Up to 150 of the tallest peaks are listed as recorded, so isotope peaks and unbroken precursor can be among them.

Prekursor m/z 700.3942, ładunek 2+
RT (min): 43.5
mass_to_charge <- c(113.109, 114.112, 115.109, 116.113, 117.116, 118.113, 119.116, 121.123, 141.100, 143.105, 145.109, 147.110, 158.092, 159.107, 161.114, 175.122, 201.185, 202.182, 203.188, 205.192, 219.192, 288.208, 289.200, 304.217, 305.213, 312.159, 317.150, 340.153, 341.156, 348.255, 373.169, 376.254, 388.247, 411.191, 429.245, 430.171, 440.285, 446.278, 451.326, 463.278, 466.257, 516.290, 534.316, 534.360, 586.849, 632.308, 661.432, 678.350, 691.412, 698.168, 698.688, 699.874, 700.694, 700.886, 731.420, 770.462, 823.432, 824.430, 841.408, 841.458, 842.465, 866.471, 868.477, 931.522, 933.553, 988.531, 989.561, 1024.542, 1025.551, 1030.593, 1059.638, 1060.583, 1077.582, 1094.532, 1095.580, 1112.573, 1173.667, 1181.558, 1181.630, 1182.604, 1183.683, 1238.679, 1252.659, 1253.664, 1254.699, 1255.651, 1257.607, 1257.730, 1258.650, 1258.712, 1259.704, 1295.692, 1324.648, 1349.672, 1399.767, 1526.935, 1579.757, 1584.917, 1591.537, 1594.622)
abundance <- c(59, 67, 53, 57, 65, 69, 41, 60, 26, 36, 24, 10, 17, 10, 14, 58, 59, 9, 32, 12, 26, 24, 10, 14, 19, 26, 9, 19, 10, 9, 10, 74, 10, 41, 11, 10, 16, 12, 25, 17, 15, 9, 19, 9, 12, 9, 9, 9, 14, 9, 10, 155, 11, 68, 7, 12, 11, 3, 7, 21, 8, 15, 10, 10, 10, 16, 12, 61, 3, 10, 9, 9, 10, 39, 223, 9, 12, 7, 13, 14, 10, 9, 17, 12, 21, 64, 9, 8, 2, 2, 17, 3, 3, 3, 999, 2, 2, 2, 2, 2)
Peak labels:
175.122: y1 +R
288.208: y2 +L
446.278: y4 +SA
866.471: y8
1024.542: y10 +SA
376.254: b1 +[+304.2054]-A
463.278: b2 +S
534.316: b3 +A
158.092: y1-17
429.245: y4-17
823.432: b6-18
348.255: a1
305.213: intact tag
113.109: reporter
114.112: reporter
115.109: reporter
116.113: reporter
117.116: reporter
118.113: reporter
119.116: reporter
824.430: b6-18 13C
1025.551: y10 13C
Candidates, best first: {"[+304.2054]-ASAGSYISALR": "fairly confident, 90%"}
Modifications: an iTRAQ 8-plex tag on the N-terminus
Molecular formula: C54[13C]7H102N17[15N]O19
Calculated mass: 1398.7774 Da
Bond coverage: 6 of 10
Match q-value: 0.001
From protein: Proteasome subunit beta type-8 (PSMB8, P28062)
Species: Homo sapiens
Observed mass: 1398.774 Da

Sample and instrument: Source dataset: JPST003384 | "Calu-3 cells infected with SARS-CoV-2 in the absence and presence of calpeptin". Source organism: Homo sapiens. Sample details: strain: Calu-3; material: cells. The protein sample was treated with trypsin for digestion. Run on TripleTOF 5600.